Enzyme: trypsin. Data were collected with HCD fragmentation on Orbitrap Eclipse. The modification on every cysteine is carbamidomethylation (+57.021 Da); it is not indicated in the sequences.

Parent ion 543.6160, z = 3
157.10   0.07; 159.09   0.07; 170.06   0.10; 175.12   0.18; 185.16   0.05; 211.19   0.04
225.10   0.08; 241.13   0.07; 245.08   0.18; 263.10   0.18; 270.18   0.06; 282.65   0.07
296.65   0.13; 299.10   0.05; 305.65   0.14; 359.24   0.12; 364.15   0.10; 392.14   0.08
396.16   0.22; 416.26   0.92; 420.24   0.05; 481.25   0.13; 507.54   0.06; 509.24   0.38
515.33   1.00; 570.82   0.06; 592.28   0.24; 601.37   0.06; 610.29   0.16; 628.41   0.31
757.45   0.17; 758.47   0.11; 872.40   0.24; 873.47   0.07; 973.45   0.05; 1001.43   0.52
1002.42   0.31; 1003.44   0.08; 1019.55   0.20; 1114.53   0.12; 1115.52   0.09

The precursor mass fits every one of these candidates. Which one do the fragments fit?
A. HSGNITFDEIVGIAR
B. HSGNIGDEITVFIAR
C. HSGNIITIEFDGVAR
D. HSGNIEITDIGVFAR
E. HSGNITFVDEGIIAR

Answer: A

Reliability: very high, 99%
Identified fragments: {"internal VG": 157.10, "y1": 175.12, "b2": 225.10, "internal DE": 245.08, "internal FD": 263.10, "internal IVG": 270.18, "b6-H2O 2+": 296.65, "b6 2+": 305.65, "y3": 359.24, "internal TFD": 364.15, "internal FDE": 392.14, "b4": 396.16, "y4": 416.26, "a5": 481.25, "b5": 509.24, "y5": 515.33, "b6-H2O": 592.28, "b6": 610.29, "y6": 628.41, "y7": 757.45, "b9": 1001.43, "y9": 1019.55}